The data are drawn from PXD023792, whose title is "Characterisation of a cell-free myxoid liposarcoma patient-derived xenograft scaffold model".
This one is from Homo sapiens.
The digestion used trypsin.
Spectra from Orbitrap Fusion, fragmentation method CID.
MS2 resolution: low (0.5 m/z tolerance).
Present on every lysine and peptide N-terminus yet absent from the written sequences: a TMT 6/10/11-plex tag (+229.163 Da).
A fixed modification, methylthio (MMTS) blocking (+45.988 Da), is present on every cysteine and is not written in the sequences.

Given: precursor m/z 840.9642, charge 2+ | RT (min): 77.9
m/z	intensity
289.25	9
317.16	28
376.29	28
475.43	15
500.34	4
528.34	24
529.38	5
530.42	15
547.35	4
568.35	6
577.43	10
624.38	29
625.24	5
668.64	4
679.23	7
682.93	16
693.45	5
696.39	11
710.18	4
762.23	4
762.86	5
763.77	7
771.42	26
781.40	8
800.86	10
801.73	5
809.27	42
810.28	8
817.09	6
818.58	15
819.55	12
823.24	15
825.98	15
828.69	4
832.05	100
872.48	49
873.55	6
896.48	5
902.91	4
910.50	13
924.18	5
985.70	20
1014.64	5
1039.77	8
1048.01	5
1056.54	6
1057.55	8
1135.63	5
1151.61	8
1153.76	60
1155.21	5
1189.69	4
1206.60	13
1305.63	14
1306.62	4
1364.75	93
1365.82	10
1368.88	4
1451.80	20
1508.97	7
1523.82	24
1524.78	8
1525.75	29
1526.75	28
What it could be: {"SPNPALTFCVK": "99%"}
Modifications: only the fixed ones | Theoretical neutral mass: 1679.9145 Da | Precursor error: -0.4 ppm | Share of listed intensity explained: 64% | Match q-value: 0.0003 | Protein's organism: Homo sapiens | Precursor neutral mass: 1679.914 Da | Order not shown by the fragments: P2-N3
Peak annotations:
precursor-H2O^2+: 832.05
y_10: 1364.75
y_8: 1153.76
y_5: 872.48
y_3: 624.38
b_1: 317.16
y_1: 376.29
y_4: 771.42
b_3: 528.34
y_6: 985.70
y_10^2+: 682.93
y_2: 475.43
b_10: 1305.63
b_7: 910.50
b_9: 1206.60
b_5: 696.39
y_10 isotope: 1365.82
y_8^2+: 577.43
a_1: 289.25
b_8: 1057.55
a_6: 781.40
y_8-H2O^2+: 568.35
y_5 isotope: 873.55
y_7: 1056.54
b_3 isotope: 529.38
y_8-H2O: 1135.63
a_3: 500.34
b_10 isotope: 1306.62
b_9-NH3: 1189.69